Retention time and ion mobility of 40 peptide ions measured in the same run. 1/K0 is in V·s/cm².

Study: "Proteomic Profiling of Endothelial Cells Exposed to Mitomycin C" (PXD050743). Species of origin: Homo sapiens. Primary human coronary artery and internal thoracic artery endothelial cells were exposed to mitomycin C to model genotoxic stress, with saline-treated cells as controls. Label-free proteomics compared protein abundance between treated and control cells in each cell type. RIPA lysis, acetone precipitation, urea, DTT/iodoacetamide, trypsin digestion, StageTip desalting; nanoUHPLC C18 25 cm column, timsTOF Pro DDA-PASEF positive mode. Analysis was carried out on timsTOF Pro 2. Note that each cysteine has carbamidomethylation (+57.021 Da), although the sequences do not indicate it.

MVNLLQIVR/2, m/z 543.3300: 53.0 min, 1/K0 0.861
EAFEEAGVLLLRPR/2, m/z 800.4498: 45.0 min, 1/K0 1.077
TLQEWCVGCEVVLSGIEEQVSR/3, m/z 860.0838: 58.3 min, 1/K0 1.072
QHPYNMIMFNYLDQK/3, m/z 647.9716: 46.6 min, 1/K0 0.825
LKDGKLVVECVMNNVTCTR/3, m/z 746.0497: 34.5 min, 1/K0 0.907
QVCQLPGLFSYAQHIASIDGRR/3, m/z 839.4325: 52.9 min, 1/K0 1.026
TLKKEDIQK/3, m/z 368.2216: 6.0 min, 1/K0 0.692
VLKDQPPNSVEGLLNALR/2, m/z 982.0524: 52.5 min, 1/K0 1.158
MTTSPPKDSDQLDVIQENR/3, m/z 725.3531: 22.7 min, 1/K0 0.898
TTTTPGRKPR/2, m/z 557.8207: 3.9 min, 1/K0 0.848
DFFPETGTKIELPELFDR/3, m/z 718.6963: 59.1 min, 1/K0 0.863
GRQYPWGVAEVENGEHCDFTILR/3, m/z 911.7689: 44.3 min, 1/K0 1.088
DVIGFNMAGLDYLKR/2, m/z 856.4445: 52.8 min, 1/K0 1.113
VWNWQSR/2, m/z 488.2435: 21.9 min, 1/K0 0.809
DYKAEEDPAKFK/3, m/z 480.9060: 11.5 min, 1/K0 0.768
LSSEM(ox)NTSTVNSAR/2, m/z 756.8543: 8.0 min, 1/K0 0.978
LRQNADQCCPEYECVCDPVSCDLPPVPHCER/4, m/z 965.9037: 33.0 min, 1/K0 0.991
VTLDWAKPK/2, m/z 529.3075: 21.8 min, 1/K0 0.901
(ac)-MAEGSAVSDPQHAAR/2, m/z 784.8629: 13.2 min, 1/K0 1.040
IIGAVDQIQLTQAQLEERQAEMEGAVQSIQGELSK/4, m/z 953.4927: 59.6 min, 1/K0 1.122
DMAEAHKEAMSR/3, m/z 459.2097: 7.1 min, 1/K0 0.791
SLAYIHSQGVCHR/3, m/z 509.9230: 11.8 min, 1/K0 0.772
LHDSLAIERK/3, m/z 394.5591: 10.4 min, 1/K0 0.724
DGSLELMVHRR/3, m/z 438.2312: 18.2 min, 1/K0 0.709
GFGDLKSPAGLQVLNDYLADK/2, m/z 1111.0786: 54.7 min, 1/K0 1.229
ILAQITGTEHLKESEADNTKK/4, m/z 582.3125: 17.1 min, 1/K0 0.842
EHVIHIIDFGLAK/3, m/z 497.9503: 39.6 min, 1/K0 0.875
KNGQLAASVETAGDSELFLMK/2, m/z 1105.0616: 43.4 min, 1/K0 1.238
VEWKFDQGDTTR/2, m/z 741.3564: 20.7 min, 1/K0 1.010
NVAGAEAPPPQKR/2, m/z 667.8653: 7.2 min, 1/K0 0.967
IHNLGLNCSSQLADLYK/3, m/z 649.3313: 36.0 min, 1/K0 0.861
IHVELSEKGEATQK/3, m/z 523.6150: 11.7 min, 1/K0 0.845
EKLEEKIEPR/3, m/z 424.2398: 9.9 min, 1/K0 0.729
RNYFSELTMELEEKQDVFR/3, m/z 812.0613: 52.9 min, 1/K0 1.016
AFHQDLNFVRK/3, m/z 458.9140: 18.0 min, 1/K0 0.766
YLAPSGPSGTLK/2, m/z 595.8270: 18.7 min, 1/K0 0.885
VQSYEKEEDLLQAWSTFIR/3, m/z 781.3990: 59.9 min, 1/K0 1.001
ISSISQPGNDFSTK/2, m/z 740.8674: 18.9 min, 1/K0 0.980
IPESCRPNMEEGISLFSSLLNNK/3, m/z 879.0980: 59.4 min, 1/K0 0.975
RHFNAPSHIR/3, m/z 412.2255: 7.2 min, 1/K0 0.747